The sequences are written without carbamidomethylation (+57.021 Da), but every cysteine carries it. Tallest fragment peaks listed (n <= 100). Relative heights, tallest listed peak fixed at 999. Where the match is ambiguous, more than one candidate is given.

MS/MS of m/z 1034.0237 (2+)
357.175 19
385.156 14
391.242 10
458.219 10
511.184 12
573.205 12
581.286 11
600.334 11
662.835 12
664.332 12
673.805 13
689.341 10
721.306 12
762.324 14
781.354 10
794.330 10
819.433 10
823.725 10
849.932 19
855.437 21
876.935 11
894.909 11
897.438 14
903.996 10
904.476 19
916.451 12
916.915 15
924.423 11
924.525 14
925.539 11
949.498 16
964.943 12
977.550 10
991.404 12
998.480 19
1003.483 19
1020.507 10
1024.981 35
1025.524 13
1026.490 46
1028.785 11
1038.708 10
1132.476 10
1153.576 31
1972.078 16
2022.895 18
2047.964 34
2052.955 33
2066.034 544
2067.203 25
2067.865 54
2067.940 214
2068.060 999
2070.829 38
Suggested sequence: MELENIALNDPYFIEKK
Chance of being right: 60%
Alternative assignments: nothing close
Measured neutral mass: 2066.033 Da
Assigned peaks: 897.438 -> b8-NH3, 903.996 -> y15^2, 924.525 -> y7, 1025.524 -> prec-NH3^2, 1153.576 -> y9

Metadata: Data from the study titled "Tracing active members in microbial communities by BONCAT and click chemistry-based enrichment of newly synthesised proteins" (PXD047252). The study covers Saccharomyces cerevisiae and Escherichia coli str. K-12 substr. W3110. Sample conditions: extract: newly synthesised protein eluate (amino acid-blocked streptavidin beads). The protein sample was treated with trypsin for digestion. MS/MS acquired on Bruker Daltonics timsTOF series.